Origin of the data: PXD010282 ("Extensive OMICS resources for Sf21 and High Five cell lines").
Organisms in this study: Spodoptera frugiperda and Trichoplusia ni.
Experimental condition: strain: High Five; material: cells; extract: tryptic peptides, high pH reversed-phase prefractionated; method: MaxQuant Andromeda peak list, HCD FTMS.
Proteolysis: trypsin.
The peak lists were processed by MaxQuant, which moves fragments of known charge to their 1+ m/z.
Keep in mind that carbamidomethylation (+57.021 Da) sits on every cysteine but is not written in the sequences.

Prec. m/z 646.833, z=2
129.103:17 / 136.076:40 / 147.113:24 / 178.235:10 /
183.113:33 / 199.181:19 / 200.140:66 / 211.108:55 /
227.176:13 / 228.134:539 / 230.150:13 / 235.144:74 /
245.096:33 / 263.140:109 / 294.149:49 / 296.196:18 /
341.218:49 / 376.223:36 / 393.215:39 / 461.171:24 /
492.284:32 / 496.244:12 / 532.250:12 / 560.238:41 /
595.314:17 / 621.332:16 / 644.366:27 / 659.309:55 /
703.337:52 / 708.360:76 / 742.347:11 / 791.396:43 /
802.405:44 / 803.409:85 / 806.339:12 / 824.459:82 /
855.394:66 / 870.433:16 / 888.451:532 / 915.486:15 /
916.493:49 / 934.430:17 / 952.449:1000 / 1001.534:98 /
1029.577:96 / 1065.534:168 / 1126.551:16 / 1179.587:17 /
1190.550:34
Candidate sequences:
#1 LNLPM[+15.9949]SEVVM[+15.9949]K (confidence 99%)
Modified residues: oxidation on M5 and oxidation on M10 | Molecular formula: C55H97N13O18S2 | Share of listed intensity explained: 77% | Protein's organism: Trichoplusia ni | Neutral mass: 1291.651 Da | Residues whose order the peaks leave open: none
Ion assignments:
952.45: y8
228.13: b2
888.45: y8-CH4SO
1065.53: y9
1001.53: y9-CH4SO
708.36: y6
200.14: a2
855.39: y7
659.31: internal PM[+15.9949]SEVV
211.11: b2-NH3
294.15: y2
341.22: b3
791.40: y7-CH4SO
560.24: internal PM[+15.9949]SEV
393.22: y3
245.10: internal PM[+15.9949]
492.28: y4
644.37: y6-CH4SO
461.17: internal PM[+15.9949]SE
147.11: y1
129.10: y1-H2O
934.43: y8-H2O
1179.59: y10
621.33: y5
230.15: y2-CH4SO